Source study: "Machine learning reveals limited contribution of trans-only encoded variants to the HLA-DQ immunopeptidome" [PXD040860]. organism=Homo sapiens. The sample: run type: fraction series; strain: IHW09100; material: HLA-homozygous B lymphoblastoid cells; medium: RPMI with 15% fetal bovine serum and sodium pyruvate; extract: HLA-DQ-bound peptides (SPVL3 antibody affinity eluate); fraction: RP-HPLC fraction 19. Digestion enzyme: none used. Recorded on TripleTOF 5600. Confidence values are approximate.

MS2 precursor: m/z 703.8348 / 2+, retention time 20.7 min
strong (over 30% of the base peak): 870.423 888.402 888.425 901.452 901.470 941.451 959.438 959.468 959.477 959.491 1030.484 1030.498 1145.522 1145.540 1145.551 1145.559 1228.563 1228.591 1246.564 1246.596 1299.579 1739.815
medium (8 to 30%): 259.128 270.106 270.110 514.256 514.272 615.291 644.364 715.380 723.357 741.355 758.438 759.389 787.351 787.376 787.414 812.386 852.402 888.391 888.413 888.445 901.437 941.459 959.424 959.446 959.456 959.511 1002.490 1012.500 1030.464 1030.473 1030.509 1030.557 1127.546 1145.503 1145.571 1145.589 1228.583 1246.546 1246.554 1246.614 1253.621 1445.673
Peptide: EDLRSWTAADTAA [firm]
PTMs: none; Molecular formula: C59H91N17O23; Mass error: +5.5 ppm; Bond coverage: 7 of 12
Fragment ions:
514.256 b4+
759.389 a6+
787.376 b6+
870.423 b7-H2O+
888.425 b7+
941.451 b8-H2O+
959.456 b8+
1002.490 a9+
1012.500 b9-H2O+
1030.498 b9+
1145.522 b10+
1145.559 y11-NH3+
1228.563 b11-H2O+
1246.564 b11+
1299.579 b12-H2O+